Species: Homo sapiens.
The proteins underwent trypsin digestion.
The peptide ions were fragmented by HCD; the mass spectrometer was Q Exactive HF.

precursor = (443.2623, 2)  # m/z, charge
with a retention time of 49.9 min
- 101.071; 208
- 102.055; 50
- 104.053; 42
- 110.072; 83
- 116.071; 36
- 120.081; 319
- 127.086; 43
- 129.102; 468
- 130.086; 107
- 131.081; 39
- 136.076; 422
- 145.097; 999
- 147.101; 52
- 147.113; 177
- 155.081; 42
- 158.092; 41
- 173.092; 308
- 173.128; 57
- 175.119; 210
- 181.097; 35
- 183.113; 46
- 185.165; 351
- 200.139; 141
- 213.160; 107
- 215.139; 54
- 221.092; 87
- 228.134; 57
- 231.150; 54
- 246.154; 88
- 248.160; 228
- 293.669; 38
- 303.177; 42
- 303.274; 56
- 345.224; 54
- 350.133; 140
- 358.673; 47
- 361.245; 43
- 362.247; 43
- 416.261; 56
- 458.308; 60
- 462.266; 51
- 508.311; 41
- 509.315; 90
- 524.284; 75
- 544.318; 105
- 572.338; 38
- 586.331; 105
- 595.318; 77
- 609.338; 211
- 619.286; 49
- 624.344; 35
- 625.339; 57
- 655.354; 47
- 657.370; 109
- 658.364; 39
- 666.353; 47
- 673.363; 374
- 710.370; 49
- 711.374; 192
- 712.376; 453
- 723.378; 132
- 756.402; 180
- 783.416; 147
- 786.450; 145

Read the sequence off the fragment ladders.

The neutral mass is 884.510 Da for the 2+ precursor at m/z 443.2623.

From the C-terminus, the y series, with water plus one proton (19.018) as its origin:
y1 175.119: +156.101 = R
y2 303.177: +128.058 = Q
y3 416.261: +113.084 = L/I
y4 544.318: +128.057 = Q
y5 673.363: +129.045 = E
y6 786.450: +113.087 = L/I
Last y ion to MH+: 99.07 = V

The peptide VLEQLQR is the match, with a theoretical mass of 884.508 Da. The steps do not tell L from I, so the letters chosen there are not shown by the ladders.

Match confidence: very high, 99%
Assignments:
101.071	imm Q
102.055	imm E
158.092	y1-NH3
175.119	y1
185.165	a2
213.160	b2
303.177	y2
416.261	y3
544.318	y4
655.354	y5-H2O
673.363	y5
786.450	y6